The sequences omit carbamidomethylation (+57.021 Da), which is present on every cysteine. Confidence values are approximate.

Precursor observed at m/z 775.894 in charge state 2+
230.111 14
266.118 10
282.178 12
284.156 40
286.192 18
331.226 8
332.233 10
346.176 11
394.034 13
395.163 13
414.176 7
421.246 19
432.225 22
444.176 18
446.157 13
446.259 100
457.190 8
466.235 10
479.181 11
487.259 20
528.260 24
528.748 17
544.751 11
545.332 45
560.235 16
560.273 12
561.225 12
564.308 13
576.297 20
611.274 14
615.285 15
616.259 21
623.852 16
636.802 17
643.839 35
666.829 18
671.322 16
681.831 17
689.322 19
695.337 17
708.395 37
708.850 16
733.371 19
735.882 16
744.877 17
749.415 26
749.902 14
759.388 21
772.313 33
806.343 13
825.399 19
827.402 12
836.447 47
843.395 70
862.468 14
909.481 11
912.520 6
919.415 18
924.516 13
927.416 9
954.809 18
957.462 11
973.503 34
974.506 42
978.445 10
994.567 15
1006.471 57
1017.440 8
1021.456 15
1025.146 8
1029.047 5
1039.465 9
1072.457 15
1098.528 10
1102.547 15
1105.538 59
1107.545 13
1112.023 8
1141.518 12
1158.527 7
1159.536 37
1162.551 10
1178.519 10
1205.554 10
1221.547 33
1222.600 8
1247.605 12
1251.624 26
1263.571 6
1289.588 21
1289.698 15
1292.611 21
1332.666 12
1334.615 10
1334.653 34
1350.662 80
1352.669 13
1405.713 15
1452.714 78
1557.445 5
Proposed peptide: VTTFEHQYVN(+0.98)AIK (prob. 45%)
Neutral mass: 1549.773 Da
Peak assignments:
* 446.259 = y4
* 1350.662 = y11
* 843.395 = b7
* 1105.538 = b9
* 1006.471 = b8
* 836.447 = y7
* 545.332 = y5
* 284.156 = b3-H2O
* 708.395 = y6
* 973.503 = y8
* 487.259 = y8^2
* 825.399 = b7-H2O
* 666.829 = y11-H2O^2
* 1102.547 = y9
* 395.163 = int. EHQ
* 1332.666 = y11-H2O
* 560.273 = b5-H2O
* 544.751 = b9-NH3^2
* 414.176 = int. FEH

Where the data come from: Derived from Mus musculus. Conditions of this sample: material: sperm from caudal epididymis; time: 8 weeks old; multiplexed genotypes: Tmem232 knockout and wild type. Proteins were subjected to digestion with trypsin. Spectra from timsTOF Pro. Peaks come from MaxQuant's processed lists, in which most multiply charged fragments are given as 1+.